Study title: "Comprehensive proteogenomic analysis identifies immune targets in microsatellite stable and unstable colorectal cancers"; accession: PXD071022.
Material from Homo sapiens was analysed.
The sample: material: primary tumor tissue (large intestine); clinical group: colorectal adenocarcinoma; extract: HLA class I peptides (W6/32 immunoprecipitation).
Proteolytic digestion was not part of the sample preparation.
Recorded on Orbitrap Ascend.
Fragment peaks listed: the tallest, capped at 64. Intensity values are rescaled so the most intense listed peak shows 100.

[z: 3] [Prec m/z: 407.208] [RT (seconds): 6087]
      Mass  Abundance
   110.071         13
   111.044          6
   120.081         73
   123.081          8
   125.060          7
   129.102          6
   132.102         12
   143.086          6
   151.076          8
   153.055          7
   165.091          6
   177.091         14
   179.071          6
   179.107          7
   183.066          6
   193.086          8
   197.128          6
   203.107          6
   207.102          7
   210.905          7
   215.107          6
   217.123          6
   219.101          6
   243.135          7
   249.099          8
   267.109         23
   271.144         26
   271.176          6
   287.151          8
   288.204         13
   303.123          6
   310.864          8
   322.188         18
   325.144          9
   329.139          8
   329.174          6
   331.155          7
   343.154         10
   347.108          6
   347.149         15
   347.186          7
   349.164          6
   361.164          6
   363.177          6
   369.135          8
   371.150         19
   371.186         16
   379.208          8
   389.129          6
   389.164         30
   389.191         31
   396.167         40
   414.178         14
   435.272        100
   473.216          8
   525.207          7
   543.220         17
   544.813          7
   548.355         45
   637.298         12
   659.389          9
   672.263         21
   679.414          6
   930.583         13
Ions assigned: {"110.071": "imm H", "120.081": "imm F", "132.102": "y1", "243.135": "internal EL", "249.099": "b2-H2O", "267.109": "b2", "271.176": "y2-NH3", "288.204": "y2", "396.167": "b3-H2O", "414.178": "b3", "435.272": "y3", "525.207": "b4-H2O", "543.220": "b4", "548.355": "y4", "659.389": "y5-H2O", "672.263": "b5"}
First choice: HEFEELFRL (99%)
PTMs: none
Monoisotopic mass: 1218.6033 Da
Explained intensity: 47%
Bond coverage: 7 of 8
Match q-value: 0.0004
Organism: Homo sapiens
Observed mass: 1218.602 Da
Order taken from the database: H1-E2